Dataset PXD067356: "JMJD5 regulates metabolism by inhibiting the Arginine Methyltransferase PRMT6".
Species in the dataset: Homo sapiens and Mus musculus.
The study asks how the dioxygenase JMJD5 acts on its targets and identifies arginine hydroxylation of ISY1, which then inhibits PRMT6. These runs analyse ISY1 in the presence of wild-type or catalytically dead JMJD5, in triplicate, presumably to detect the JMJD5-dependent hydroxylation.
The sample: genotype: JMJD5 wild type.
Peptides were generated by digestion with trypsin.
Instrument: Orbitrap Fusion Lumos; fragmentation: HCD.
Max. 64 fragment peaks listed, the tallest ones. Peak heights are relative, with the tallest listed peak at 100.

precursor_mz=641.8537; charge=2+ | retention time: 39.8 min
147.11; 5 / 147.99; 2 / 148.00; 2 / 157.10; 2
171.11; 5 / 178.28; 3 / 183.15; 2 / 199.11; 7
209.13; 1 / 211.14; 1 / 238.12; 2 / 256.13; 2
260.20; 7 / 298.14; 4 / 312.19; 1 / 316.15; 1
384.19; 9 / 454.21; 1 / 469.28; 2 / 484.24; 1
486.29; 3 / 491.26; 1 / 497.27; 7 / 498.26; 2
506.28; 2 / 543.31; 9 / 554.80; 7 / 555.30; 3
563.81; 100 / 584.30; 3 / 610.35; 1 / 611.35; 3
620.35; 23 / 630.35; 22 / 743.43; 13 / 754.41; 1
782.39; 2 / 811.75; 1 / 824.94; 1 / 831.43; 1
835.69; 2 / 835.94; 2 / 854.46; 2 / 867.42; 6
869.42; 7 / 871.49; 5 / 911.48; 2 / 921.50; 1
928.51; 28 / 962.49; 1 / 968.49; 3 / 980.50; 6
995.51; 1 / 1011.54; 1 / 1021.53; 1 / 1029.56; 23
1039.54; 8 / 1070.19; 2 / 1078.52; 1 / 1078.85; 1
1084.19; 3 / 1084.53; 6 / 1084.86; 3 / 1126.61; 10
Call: (+43.01)-LPTGQISGPEIK - fairly confident, 90%
Modifications: carbamylation on the N-terminus
Formula: C56H95N15O19
Monoisotopic mass: 1281.6929 Da
Error: -0.0 ppm
Share of listed intensity explained: 71%
Cleavages seen: 10 of 11
Source protein: Neuroblast differentiation-associated protein AHNAK (AHNAK, Q09666)
Peak identities:
147.11 y1+
157.10 b1+
171.11 internal-PT-CO
199.11 internal-PT
238.12 internal-PTG-H2O
256.13 internal-PTG
260.20 y2+
384.19 internal-PTGQ
486.29 y4+
497.27 internal-PTGQI
506.28 y10-H2O++
543.31 y5+
554.80 y11-H2O++
555.30 y11-NH3++
563.81 y11++
584.30 internal-PTGQIS
630.35 y6+
743.43 y7+
854.46 y8-NH3+
871.49 y8+
911.48 y9-NH3+
928.51 y9+
1011.54 y10-H2O+
1029.56 y10+
1126.61 y11+